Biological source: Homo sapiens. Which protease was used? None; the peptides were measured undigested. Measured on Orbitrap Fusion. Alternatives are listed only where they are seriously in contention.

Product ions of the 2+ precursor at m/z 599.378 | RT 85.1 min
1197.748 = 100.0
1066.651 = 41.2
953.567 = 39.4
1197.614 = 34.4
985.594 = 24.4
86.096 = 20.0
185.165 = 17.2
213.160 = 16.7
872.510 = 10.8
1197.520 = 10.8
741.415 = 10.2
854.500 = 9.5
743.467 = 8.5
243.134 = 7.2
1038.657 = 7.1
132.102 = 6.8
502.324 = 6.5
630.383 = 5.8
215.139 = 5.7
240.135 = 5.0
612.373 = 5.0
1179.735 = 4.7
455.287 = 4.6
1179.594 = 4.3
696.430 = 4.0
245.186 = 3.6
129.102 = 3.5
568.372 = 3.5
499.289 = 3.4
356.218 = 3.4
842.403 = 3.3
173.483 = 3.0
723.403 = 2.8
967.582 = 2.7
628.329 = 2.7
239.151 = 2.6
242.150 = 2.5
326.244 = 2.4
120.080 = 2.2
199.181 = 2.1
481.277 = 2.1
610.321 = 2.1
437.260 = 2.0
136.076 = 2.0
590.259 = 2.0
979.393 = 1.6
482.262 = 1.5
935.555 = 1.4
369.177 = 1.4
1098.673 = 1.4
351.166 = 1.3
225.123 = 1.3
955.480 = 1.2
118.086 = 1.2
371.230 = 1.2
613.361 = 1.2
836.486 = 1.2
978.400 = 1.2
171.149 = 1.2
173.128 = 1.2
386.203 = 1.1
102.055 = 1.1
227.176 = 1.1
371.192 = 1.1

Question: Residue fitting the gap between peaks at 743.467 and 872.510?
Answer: Gap of 129.043 observed, consistent with residue mass 129.043 for glutamate (E).

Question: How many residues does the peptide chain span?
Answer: The peptide is 10 residues long.

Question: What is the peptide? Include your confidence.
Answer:
1) VLLEIQKELL, 99%

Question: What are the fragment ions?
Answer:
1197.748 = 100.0 parent
1066.651 = 41.2 b9
953.567 = 39.4 b8
1197.614 = 34.4 unassigned
985.594 = 24.4 y8
86.096 = 20.0 imm(L/I)
185.165 = 17.2 a2
213.160 = 16.7 b2
872.510 = 10.8 y7
1197.520 = 10.8 unassigned
741.415 = 10.2 unassigned
854.500 = 9.5 y7-18
743.467 = 8.5 y6
243.134 = 7.2 internal-LE
1038.657 = 7.1 a9
132.102 = 6.8 y1
502.324 = 6.5 y4
630.383 = 5.8 y5
215.139 = 5.7 internal-LE-28
240.135 = 5.0 unassigned
612.373 = 5.0 y5-18
1179.735 = 4.7 unassigned
455.287 = 4.6 b4
1179.594 = 4.3 unassigned
696.430 = 4.0 b6
245.186 = 3.6 y2
129.102 = 3.5 unassigned
568.372 = 3.5 b5
499.289 = 3.4 internal-EIQK
356.218 = 3.4 y3-18
842.403 = 3.3 unassigned
173.483 = 3.0 unassigned
723.403 = 2.8 unassigned
967.582 = 2.7 y8-18
628.329 = 2.7 unassigned
239.151 = 2.6 unassigned
242.150 = 2.5 internal-IQ
326.244 = 2.4 b3
120.080 = 2.2 unassigned
199.181 = 2.1 unassigned
481.277 = 2.1 unassigned
610.321 = 2.1 unassigned
437.260 = 2.0 unassigned
136.076 = 2.0 unassigned
590.259 = 2.0 unassigned
979.393 = 1.6 unassigned
482.262 = 1.5 unassigned
935.555 = 1.4 b8-18
369.177 = 1.4 unassigned
1098.673 = 1.4 y9
351.166 = 1.3 unassigned
225.123 = 1.3 internal-LE-18
955.480 = 1.2 unassigned
118.086 = 1.2 unassigned
371.230 = 1.2 internal-KEL
613.361 = 1.2 y5-17
836.486 = 1.2 unassigned
978.400 = 1.2 unassigned
171.149 = 1.2 unassigned
173.128 = 1.2 unassigned
386.203 = 1.1 internal-QKE
102.055 = 1.1 imm(E)
227.176 = 1.1 y2-18
371.192 = 1.1 internal-EIQ

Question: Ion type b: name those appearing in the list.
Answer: b2, b3, b4, b5, b6, b8 and b9.

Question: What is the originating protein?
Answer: Phosphoserine aminotransferase (PSAT1, Q9Y617), residues 21 to 30.